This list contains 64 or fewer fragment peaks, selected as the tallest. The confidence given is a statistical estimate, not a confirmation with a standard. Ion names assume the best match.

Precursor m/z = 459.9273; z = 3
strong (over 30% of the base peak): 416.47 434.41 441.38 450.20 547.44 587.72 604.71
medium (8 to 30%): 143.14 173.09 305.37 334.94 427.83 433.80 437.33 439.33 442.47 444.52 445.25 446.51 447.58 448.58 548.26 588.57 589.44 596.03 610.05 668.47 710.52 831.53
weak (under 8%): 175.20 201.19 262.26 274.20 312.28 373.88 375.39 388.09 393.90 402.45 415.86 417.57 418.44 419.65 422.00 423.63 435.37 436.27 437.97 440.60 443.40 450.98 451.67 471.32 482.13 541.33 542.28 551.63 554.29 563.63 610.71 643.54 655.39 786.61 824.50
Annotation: y_3 +GTK = 305.37, y_4 +E = 434.41, y_5^2+ +I = 274.20, y_6 +Y = 710.52, y_7 +N = 824.50, y_10^2+ +NRL = 604.71, b_3 +(cam)-LNR = 441.38, b_5 +LN = 668.47, b_5^2+ = 334.94, b_6 +Y = 831.53, b_6^2+ = 416.47, a_1 or b_2^2+ = 143.14, y_5 or y_9^2+ = 547.44, y_4 M+1 = 435.37
Best hit: (cam)-LNRLNYIEGTK
Probability correct: 80%
Other possibilities: n/a
Precursor neutral mass: 1376.760 Da

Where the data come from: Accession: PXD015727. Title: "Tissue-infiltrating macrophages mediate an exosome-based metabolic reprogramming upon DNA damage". Sampled organism(s): Mus musculus. Experimental condition: run type: fraction series; material: bone marrow-derived macrophage conditioned medium; medium: serum-free medium; time: 24 hours culture; extract: SDS-PAGE gel slices, in-gel trypsin digest. The peptides result from digestion with trypsin. MS/MS acquired on LTQ Orbitrap. The fragment scans are low resolution (about ±0.5 m/z).